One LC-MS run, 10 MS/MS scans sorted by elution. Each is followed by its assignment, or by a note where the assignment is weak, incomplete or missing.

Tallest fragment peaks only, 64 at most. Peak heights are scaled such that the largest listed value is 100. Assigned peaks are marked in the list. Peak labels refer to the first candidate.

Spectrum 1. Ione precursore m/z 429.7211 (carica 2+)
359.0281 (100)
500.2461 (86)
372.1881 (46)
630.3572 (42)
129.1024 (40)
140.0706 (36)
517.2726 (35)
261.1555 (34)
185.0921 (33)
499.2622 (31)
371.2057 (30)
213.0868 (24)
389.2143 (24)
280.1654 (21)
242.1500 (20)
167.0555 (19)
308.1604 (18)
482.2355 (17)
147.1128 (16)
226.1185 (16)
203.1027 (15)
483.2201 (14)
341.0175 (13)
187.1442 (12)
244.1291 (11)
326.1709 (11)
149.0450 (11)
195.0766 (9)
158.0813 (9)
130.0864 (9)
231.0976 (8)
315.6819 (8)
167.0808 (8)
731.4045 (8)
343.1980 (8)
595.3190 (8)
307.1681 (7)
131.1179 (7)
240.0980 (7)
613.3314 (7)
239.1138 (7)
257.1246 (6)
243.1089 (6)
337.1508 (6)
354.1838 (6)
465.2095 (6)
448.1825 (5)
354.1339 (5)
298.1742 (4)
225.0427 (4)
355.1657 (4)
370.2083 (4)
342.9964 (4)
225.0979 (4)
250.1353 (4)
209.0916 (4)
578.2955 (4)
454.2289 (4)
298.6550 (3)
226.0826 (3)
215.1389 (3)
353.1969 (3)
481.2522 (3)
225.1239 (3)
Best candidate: not identified

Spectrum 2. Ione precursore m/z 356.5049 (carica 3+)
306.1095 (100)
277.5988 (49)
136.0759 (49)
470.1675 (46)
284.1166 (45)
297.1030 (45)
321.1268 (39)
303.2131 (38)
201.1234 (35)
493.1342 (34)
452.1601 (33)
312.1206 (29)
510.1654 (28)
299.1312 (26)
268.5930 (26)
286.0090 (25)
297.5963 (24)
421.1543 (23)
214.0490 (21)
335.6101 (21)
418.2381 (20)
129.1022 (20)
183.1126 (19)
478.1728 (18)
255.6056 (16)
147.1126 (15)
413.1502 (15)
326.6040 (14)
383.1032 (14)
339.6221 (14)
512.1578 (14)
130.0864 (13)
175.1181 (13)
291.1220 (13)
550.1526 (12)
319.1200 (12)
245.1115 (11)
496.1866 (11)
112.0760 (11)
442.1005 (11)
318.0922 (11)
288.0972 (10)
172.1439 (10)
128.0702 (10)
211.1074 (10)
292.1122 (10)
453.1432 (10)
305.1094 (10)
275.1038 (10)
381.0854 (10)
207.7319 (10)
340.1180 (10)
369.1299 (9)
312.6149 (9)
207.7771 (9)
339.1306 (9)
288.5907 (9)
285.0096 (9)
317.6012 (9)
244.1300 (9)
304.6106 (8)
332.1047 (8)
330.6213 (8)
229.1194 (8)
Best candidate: no peptide assigned

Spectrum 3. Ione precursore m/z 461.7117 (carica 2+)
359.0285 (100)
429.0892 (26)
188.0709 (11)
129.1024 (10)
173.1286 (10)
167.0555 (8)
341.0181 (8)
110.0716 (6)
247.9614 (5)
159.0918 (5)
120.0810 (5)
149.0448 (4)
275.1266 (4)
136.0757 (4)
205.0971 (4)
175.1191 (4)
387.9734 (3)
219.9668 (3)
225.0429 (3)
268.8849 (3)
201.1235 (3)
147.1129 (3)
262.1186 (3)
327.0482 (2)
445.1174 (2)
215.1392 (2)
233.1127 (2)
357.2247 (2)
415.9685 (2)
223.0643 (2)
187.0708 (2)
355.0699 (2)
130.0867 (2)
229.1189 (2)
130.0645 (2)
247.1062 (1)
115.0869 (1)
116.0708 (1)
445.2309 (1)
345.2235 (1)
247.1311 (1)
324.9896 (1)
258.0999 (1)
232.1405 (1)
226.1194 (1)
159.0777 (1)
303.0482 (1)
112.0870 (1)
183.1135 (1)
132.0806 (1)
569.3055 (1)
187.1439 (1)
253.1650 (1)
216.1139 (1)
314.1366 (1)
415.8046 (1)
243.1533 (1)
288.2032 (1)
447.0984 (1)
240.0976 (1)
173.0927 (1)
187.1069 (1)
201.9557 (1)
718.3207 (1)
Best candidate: no reliable match

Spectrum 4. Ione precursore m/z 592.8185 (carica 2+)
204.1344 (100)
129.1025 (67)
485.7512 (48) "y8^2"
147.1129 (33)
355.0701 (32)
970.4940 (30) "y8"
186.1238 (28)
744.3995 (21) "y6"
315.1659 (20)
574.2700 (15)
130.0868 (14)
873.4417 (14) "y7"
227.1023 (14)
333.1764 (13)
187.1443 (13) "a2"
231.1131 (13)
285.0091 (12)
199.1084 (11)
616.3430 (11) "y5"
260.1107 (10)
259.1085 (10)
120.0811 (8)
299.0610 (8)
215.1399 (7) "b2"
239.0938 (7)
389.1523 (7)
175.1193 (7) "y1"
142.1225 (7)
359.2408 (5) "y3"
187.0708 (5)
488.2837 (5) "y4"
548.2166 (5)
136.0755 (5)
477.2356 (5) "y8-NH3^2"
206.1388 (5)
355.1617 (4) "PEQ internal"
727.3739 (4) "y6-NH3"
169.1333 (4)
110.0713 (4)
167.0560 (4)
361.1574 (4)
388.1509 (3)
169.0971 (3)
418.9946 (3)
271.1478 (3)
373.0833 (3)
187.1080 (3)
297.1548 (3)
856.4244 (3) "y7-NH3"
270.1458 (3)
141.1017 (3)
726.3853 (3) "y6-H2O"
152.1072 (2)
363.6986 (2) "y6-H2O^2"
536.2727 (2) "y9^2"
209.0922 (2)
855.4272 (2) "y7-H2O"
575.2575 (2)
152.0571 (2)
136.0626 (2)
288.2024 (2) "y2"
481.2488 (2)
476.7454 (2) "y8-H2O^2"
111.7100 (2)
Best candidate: LTPEQQEALR (prob. 99%)
Intensity explained: 27%; Backbone bonds with an ion: 9 of 9; Organism: Verticillium dahliae

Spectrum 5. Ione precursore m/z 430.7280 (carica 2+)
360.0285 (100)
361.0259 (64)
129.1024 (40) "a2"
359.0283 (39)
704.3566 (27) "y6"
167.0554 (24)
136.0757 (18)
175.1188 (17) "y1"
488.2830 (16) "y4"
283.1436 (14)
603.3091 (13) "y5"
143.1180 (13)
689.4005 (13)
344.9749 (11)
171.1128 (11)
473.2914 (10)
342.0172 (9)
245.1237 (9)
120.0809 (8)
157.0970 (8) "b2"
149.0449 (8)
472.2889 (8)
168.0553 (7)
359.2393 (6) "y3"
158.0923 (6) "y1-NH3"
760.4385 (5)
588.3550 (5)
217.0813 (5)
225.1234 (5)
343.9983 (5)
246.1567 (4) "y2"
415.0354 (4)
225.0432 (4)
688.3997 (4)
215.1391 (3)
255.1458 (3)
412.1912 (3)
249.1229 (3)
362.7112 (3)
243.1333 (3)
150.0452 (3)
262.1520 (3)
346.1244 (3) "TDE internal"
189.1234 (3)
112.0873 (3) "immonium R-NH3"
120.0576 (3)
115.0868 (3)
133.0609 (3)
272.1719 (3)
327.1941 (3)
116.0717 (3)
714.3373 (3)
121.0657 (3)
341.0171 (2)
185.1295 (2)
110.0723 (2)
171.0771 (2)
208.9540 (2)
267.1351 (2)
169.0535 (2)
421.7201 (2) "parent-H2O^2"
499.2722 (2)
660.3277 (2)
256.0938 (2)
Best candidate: GVTDEIAR (prob. 95%)
Intensity explained: 23%; Backbone bonds with an ion: 6 of 7

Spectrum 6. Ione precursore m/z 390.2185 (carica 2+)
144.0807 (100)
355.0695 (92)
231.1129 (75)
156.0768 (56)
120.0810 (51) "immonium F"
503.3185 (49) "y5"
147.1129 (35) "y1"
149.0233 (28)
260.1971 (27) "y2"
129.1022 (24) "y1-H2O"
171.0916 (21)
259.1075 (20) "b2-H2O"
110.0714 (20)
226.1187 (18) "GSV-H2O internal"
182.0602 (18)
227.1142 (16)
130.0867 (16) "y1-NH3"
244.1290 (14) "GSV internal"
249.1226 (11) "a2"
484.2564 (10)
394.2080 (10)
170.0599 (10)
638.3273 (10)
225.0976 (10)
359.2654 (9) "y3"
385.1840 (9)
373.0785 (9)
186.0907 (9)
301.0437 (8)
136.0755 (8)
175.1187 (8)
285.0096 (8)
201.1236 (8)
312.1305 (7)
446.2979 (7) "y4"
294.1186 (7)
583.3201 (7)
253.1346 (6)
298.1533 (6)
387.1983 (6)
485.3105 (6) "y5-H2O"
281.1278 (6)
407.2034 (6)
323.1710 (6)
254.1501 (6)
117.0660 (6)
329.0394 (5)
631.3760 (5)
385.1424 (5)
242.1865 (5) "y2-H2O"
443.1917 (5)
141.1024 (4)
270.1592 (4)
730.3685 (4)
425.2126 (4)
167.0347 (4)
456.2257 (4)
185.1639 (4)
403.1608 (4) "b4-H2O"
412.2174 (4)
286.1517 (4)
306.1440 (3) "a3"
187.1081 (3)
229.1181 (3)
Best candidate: EFGSVLK (prob. 95%)
Intensity explained: 31%; Backbone bonds with an ion: 5 of 6

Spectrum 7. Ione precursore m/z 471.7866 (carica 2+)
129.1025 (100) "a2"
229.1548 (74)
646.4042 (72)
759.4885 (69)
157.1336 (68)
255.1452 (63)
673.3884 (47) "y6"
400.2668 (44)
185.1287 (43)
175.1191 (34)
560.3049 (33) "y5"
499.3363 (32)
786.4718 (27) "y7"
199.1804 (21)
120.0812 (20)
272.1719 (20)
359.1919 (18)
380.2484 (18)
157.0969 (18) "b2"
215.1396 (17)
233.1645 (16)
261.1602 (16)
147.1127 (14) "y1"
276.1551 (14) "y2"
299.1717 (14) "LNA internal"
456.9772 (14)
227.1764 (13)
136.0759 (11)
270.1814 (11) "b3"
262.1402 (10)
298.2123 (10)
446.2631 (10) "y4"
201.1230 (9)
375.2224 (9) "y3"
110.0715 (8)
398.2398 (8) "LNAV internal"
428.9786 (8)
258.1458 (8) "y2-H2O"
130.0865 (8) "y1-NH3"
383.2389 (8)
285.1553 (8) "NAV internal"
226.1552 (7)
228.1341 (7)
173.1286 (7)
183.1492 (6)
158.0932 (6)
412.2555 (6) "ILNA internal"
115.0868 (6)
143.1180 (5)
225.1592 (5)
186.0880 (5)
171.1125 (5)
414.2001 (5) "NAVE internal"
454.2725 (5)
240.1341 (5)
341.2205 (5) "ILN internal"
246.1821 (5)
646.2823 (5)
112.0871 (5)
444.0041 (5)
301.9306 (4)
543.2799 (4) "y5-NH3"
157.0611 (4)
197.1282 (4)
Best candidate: GVILNAVEK (prob. 99%)
Intensity explained: 29%; Backbone bonds with an ion: 7 of 8

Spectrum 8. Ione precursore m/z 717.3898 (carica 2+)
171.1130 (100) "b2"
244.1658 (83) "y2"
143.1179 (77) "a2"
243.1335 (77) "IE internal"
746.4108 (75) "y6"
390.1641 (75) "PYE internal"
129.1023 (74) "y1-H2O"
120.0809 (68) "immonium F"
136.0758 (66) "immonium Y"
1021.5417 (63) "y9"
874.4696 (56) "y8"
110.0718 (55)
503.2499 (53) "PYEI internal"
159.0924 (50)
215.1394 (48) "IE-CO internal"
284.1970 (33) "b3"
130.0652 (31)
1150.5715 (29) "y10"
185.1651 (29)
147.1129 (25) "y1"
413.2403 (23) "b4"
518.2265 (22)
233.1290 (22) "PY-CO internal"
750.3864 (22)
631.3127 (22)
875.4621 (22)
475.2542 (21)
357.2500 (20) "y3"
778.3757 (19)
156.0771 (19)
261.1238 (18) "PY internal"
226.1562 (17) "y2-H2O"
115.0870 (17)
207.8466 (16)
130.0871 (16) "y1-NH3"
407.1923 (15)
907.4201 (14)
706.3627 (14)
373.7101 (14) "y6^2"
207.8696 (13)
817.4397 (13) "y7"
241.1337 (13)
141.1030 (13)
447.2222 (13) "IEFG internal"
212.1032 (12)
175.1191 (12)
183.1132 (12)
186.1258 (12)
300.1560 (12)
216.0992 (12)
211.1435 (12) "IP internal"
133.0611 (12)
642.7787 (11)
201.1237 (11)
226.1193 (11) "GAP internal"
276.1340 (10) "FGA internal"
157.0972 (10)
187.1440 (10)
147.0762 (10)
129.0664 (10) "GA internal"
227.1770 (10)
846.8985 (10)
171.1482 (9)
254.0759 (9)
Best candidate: AVIEFGAPYEIPK (prob. 99%)
Intensity explained: 67%; Backbone bonds with an ion: 9 of 12

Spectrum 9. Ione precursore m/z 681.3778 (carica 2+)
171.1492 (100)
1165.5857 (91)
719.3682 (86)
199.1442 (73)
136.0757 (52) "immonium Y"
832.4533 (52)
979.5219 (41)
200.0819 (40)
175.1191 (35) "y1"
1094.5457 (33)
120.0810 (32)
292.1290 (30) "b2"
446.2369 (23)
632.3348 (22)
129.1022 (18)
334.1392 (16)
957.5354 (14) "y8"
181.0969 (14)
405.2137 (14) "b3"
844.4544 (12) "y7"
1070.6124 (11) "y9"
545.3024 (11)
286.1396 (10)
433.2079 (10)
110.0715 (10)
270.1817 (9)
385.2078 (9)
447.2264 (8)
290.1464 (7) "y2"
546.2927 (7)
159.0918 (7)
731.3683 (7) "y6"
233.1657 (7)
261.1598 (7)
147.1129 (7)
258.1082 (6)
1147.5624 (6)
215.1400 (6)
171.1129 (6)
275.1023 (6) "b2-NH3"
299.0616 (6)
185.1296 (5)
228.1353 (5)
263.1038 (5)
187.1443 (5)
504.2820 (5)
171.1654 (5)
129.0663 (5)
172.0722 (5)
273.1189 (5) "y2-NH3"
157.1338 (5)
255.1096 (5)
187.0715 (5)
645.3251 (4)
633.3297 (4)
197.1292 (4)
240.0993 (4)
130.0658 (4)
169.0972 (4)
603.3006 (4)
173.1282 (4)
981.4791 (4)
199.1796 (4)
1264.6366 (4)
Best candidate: YQIILQELADR (prob. 95%)
Intensity explained: 18%; Backbone bonds with an ion: 6 of 10; Organism: Verticillium dahliae
Probable second peptide in the scan: VVADFLSSVGVDR/2 at m/z 682.37, with b2 = 199.14, b3 = 270.18, b4 = 385.21, y4 = 446.24, y5 = 545.30, y6 = 632.33, y7 = 719.37, y8 = 832.45, y9 = 979.52, y10 = 1094.55, y11 = 1165.59

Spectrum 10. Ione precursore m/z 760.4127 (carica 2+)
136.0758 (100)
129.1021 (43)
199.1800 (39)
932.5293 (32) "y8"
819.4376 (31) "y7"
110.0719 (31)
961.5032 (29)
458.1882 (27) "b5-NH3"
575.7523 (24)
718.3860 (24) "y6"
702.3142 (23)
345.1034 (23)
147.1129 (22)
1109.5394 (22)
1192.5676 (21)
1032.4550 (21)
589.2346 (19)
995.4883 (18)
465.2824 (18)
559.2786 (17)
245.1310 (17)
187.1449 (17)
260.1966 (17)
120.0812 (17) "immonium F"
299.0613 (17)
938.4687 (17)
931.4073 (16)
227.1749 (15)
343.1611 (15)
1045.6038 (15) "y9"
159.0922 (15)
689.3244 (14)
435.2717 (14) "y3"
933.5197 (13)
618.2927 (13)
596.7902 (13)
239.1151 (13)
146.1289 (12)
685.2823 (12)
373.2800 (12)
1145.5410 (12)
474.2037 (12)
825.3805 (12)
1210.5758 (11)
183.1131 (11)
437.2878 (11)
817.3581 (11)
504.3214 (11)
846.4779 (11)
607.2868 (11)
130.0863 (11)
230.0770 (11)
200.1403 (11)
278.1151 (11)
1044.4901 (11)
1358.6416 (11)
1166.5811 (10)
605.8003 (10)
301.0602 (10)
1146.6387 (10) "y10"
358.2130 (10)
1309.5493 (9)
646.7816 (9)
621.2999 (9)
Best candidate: TSGQTLITPADFIR (prob. 90%)
Intensity explained: 15%; Backbone bonds with an ion: 6 of 13; Organism: Verticillium dahliae

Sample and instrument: Protease: trypsin. Setup: Q Exactive, HCD.